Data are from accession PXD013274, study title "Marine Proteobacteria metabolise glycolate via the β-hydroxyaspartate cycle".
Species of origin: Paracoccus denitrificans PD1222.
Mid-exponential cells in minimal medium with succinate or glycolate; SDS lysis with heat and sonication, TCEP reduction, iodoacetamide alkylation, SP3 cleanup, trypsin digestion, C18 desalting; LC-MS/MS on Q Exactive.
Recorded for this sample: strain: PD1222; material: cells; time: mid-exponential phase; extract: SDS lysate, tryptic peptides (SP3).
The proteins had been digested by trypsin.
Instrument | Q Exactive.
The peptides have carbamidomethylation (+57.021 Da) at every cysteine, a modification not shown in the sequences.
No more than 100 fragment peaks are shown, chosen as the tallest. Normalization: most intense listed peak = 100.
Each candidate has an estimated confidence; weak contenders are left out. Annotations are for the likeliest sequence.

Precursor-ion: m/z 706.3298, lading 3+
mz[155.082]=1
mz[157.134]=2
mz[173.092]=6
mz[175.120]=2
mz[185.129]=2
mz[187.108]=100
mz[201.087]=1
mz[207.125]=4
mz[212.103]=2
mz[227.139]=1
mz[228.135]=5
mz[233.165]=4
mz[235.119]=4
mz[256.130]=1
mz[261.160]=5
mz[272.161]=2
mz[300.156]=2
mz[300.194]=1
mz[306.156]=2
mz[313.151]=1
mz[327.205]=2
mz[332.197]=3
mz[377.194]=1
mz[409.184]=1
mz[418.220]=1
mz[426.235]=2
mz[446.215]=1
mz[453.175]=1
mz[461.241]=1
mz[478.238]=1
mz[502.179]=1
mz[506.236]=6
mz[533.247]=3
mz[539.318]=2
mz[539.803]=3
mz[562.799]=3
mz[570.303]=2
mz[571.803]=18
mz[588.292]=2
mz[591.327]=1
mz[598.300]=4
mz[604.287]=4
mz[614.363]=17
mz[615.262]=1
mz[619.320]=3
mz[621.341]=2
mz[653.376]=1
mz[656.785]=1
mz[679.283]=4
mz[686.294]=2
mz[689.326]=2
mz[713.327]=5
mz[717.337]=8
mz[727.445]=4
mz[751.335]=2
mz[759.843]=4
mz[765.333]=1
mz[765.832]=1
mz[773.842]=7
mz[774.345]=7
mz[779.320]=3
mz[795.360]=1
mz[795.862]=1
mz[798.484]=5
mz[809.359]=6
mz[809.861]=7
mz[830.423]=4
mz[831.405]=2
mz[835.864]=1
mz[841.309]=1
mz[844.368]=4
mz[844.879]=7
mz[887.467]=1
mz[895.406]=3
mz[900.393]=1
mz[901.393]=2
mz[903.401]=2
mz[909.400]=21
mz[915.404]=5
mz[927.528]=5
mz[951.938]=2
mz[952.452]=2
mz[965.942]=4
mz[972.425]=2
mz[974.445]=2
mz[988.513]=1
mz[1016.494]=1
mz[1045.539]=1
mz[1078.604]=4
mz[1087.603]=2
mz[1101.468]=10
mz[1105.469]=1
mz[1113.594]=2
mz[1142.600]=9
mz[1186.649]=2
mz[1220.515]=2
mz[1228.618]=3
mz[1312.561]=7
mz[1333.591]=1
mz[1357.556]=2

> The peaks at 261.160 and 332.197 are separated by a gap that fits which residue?
With a residue mass of 71.037, alanine (A) matches the gap of 71.037.

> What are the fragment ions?
y2 = 187.108, y3 = 300.194, b2 = 261.160, b3 = 332.197, b4 = 461.241, b5 = 598.300, b6 = 713.327, b7 = 844.368, b8 = 915.404, b9 = 972.425, b10 = 1101.468, b12 = 1312.561, b12++ = 656.785, b14++ = 773.842, b15++ = 809.359, b16++ = 844.879, b17++ = 909.400, b18++ = 965.942, y15-H2O++ = 751.335, b14-NH3++ = 765.333, b17-H2O++ = 900.393, a2 = 233.165, a5 = 570.303, int. LA-CO = 157.134, int. AE-CO = 173.092, int. LA = 185.129, int. AE = 201.087, int. PH-CO = 207.125, int. PN = 212.103, int. PH = 235.119, int. PHA = 306.156, int. PHAA = 377.194, int. HAAE = 409.184, int. PNPH = 446.215, int. AEHD = 453.175, int. PHAAE = 506.236, int. PNPHAA = 588.292, int. PHAAEI = 619.320, b14-NH3++ iso1 = 765.832, b14++ iso1 = 774.345, b15++ iso1 = 809.861

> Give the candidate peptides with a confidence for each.
FLAEHDMAGEPNPHAAEIPA, firm